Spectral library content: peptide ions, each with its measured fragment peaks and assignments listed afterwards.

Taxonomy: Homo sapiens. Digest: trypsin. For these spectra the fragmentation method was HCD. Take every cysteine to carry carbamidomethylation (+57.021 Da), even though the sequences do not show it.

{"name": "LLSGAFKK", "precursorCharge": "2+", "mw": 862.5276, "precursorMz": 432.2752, "mz": [750.457,744.412,732.447,719.410,647.362,637.372,631.321,619.359,606.324,605.321,570.342,550.340,509.279,503.261,493.319,491.264,426.232,423.773,423.275,422.280,415.041,405.274,388.231,375.731,363.169,362.029,361.030,347.192,340.951,335.175,330.953,329.189,322.918,320.922,319.190,313.026,310.185,289.994,284.011,276.173,275.210,274.015,267.148,257.199,256.005,251.152,227.177,216.099,210.952,208.955,201.125,199.182,197.130,175.120,173.130,147.114,143.082,136.077,130.087,129.103,129.095,120.082,115.088,110.072], "intensity": [219,33,29,31,27,999,17,44,32,13,13,99,17,31,30,28,13,31,30,42,12,16,14,38,79,33,15,11,15,55,48,13,16,32,30,54,14,14,157,87,98,17,11,14,16,11,204,74,141,115,27,658,16,34,16,60,15,15,30,208,12,70,17,52], "ann": ["y7","","y7-H2O","","","y6","","y6-H2O","","","","y5","","","y4","","","","","y3","","","","y7 2+","internal SGAF","","","","","","","","","","y6 2+","","y6-H2O 2+","","","internal FK","y2","","","y2-H2O","","","b2","internal SGA","","","internal LS","a2","","","internal LS-CO","y1","","","y1-NH3","y1-H2O","","imm F","",""]}
Probability: 0.99

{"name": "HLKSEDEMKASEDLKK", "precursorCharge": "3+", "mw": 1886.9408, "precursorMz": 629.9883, "mz": [1363.599,1250.515,1049.562,971.441,970.426,952.516,918.522,894.427,875.946,872.319,839.386,819.403,816.922,816.425,793.879,793.376,790.427,772.417,755.354,750.832,746.352,742.382,720.284,719.391,710.346,644.324,595.317,589.244,585.281,549.765,525.284,516.227,503.317,488.232,460.200,459.764,447.717,445.191,439.144,420.196,403.144,388.290,355.676,332.108,275.207,260.142,257.196,251.149,245.076,242.185,223.155,217.081,195.087,189.123,183.149,178.133,178.061,167.092,147.112,130.086,129.102,129.098,129.096,110.071], "intensity": [57,47,28,37,93,110,96,41,44,35,104,113,44,31,33,30,280,49,50,102,31,33,36,127,69,32,29,29,36,47,32,31,47,30,29,41,49,32,29,33,58,131,29,79,128,35,30,423,32,107,391,37,163,44,35,34,47,100,212,152,999,43,38,317], "ann": ["","","y9","","b8","","y8","","y15 2+","","b7","y14 2+","","","","","y7","y7-H2O","y13 2+","b13 2+","y13-H2O 2+","","","y6","b6","","b5","","b10 2+","b9 2+","y9 2+","","y4","","internal KSED","y8 2+","","internal SEDL","","b7 2+","internal ASED","y3","b6 2+","internal SED","y2","internal MK","y2-H2O","b2","internal ED","internal LK","a2","internal SE","","","","","","","y1","y1-NH3","y1-H2O","","","imm H"]}
Probability: 0.99

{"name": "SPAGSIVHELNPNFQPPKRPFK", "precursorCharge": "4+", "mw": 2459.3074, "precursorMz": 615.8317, "mz": [1144.656,1061.425,997.591,948.344,938.421,924.987,921.475,870.889,869.531,856.457,852.505,850.436,835.259,810.374,791.938,791.863,772.479,759.411,741.438,734.354,727.277,714.387,694.347,678.381,645.857,604.803,594.073,593.299,591.307,581.810,572.273,553.283,509.767,500.279,487.227,479.304,476.592,439.718,435.269,396.203,362.180,359.170,331.682,322.186,314.149,313.149,292.128,282.180,260.195,256.128,251.101,234.122,212.102,185.091,183.148,181.096,175.118,169.096,157.096,147.112,141.102,136.075,129.102,120.080], "intensity": [65,73,98,120,70,53,126,52,999,60,74,96,124,255,51,108,248,56,97,106,69,136,83,103,131,52,78,51,63,115,64,62,105,48,62,54,59,58,253,61,48,125,55,144,48,57,115,67,56,83,55,180,195,206,59,93,92,128,339,135,132,198,204,226], "ann": ["y9","","y8","","","y15 2+","","","y7","y14 2+","y7-NH3","","","","y13 2+","","y6","y20 3+","","","","","","y11 2+","","","y21 4+","b12-NH3 2+","","","","b11 2+","","","internal PNFQ","internal PPKR","","b9 2+","y7 2+","","","internal PNF","","","","b4","","","","b3","","","internal NP","b2","","","","internal PA","a2","y1","internal PA-CO","","y1-H2O","imm F"]}
Probability: 0.99

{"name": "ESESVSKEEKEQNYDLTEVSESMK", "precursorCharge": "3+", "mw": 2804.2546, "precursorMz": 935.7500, "mz": [2836.557,1740.360,1437.695,1415.633,1301.591,1295.598,1230.572,1207.746,1187.560,1178.499,1138.524,1137.521,1128.993,1099.017,1094.002,1063.546,1029.961,1023.492,1005.449,929.751,924.083,923.744,910.417,901.423,893.407,893.088,891.890,883.384,876.399,874.385,872.738,858.053,842.910,835.977,834.384,825.851,821.054,820.365,809.364,752.832,735.321,708.679,695.821,680.322,601.242,581.255,559.618,530.508,514.210,496.199,486.216,436.185,433.158,415.143,365.185,346.123,328.111,294.950,247.241,237.438,217.081,199.071,147.112,129.102], "intensity": [73,87,60,291,281,77,105,61,87,83,784,462,62,67,219,97,99,359,100,999,293,72,684,84,71,189,176,82,66,65,72,75,63,64,74,56,112,94,223,76,65,72,104,201,66,276,62,66,203,99,72,54,51,257,197,48,197,51,46,43,113,115,89,100], "ann": ["","","","y12","y11","","y21 2+","","","","y10","y19 2+","y19-NH3 2+","","y18 2+","","y17 2+","y9","b9","prec-H2O 3+","","","y8","","y8-NH3","","b15 2+","b15-NH3 2+","b8","","","","","","b14 2+","b14-NH3 2+","","","y7","b13 2+","","","b12 2+","y6","b6-H2O","y5","","","b5-H2O","","","","b4","b4-H2O","y3","b3","b3-H2O","","","","b2","b2-H2O","y1","y1-H2O"]}
Probability: 0.90

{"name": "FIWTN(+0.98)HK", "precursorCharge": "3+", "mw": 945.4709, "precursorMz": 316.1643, "mz": [686.323,668.312,540.218,538.223,512.246,500.244,495.196,494.234,482.234,464.224,425.228,399.197,381.187,372.150,366.139,364.160,363.176,354.139,337.113,336.165,336.129,335.152,326.145,321.154,319.103,312.149,308.134,300.170,296.171,288.169,284.171,281.087,272.175,271.103,270.631,266.160,261.159,254.076,253.092,243.112,236.066,235.082,233.605,233.164,231.112,225.098,213.118,207.087,187.086,186.091,175.118,170.059,159.091,158.060,156.076,147.112,142.589,141.102,132.080,130.086,130.065,129.102,120.080,110.071], "intensity": [35,36,22,19,42,109,13,37,102,29,12,74,65,34,15,15,21,127,20,12,50,36,43,27,13,20,24,15,19,14,316,18,55,32,17,101,22,12,38,13,15,15,17,285,16,68,18,15,24,30,14,109,377,139,90,38,14,103,127,34,170,53,999,73], "ann": ["y5","y5-H2O","internal WTN(+0.98)H","","","y4","","","y4-H2O","","","y3","y3-H2O","","","","","internal TN(+0.98)H","","","internal TN(+0.98)H-H2O","y5-NH3 2+","","","","","","internal IW","","","y2","","internal IW-CO","","","y2-H2O","b2","","internal N(+0.98)H","","","","","a2","","internal N(+0.98)H-CO","","","","","","","imm W","","","y1","y2 2+","","","y1-NH3","","y1-H2O","imm F","imm H"]}
Probability: 0.99